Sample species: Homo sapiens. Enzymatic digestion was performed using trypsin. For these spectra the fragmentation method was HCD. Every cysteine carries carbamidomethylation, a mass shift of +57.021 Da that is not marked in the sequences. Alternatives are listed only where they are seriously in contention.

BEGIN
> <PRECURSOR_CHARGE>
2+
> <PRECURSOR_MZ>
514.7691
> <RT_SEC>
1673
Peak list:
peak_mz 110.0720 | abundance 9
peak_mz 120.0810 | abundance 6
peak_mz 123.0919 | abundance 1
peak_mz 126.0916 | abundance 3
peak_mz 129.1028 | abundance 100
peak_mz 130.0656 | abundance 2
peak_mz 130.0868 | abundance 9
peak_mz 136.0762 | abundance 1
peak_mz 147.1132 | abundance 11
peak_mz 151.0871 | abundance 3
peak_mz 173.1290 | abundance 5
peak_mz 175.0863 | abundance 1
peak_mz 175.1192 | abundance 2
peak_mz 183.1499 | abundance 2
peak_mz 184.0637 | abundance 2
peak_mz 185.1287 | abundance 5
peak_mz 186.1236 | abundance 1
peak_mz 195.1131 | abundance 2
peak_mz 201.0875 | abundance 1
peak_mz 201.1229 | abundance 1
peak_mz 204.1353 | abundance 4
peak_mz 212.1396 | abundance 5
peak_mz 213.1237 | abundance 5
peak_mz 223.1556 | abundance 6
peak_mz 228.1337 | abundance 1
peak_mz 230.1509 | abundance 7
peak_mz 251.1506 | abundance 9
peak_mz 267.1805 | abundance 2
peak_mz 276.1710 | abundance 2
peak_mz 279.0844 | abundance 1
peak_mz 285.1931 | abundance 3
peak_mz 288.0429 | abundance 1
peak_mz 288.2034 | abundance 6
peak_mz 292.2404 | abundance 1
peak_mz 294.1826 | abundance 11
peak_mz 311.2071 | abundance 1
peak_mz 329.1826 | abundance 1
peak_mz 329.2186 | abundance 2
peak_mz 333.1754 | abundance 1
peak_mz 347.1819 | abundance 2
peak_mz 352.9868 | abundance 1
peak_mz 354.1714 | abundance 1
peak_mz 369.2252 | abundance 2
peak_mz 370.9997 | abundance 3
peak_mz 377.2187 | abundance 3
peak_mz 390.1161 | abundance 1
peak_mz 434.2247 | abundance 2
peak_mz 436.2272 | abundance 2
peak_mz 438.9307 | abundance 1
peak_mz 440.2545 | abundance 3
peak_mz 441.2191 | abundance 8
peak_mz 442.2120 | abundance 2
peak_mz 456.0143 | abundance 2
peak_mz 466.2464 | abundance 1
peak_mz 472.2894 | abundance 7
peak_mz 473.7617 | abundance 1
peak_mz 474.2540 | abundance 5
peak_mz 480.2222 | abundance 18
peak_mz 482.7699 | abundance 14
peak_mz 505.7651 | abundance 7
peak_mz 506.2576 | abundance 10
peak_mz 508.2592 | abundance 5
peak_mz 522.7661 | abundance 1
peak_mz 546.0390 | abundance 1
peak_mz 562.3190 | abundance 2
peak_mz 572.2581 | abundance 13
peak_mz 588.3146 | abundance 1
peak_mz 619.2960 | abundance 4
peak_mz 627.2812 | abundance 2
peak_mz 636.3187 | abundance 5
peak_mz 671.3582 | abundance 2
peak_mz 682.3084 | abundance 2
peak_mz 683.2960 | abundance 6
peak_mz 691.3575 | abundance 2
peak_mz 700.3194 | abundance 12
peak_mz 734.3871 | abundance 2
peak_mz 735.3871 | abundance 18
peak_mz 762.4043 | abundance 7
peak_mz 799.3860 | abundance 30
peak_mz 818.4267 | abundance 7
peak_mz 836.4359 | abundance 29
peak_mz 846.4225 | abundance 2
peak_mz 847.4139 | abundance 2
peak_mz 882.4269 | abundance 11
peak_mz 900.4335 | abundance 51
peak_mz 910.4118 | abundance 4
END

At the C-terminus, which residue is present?
Lysine, K.

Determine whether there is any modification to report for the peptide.
Yes; oxidation on M6.

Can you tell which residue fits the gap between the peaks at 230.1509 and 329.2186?
With a residue mass of 99.0684, valine (V) matches the gap of 99.0677.

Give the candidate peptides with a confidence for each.
KTVQMM(ox)FK
Estimated probability: 0.99

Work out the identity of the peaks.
{"129.1028": "y1-H2O", "900.4335": "y7", "799.3860": "y6", "836.4359": "y7-CH4SO", "735.3871": "y6-CH4SO", "482.7699": "precursor-CH4SO^2", "572.2581": "y4", "700.3194": "y5", "882.4269": "b7", "294.1826": "y2", "147.1132": "y1", "506.2576": "precursor-NH3^2", "130.0868": "y1-NH3", "441.2191": "y3", "230.1509": "b2", "505.7651": "precursor-H2O^2", "818.4267": "b7-CH4SO", "120.0810": "immonium F", "683.2960": "y5-NH3", "212.1396": "b2-H2O", "508.2592": "y4-CH4SO", "636.3187": "y5-CH4SO", "213.1237": "b2-NH3", "440.2545": "b4-NH3", "377.2187": "y3-CH4SO", "329.2186": "b3", "442.2120": "y7-NH3^2", "276.1710": "y2-H2O", "671.3582": "b6-CH4SO", "311.2071": "b3-H2O", "588.3146": "b5", "329.1826": "internal TVQ"}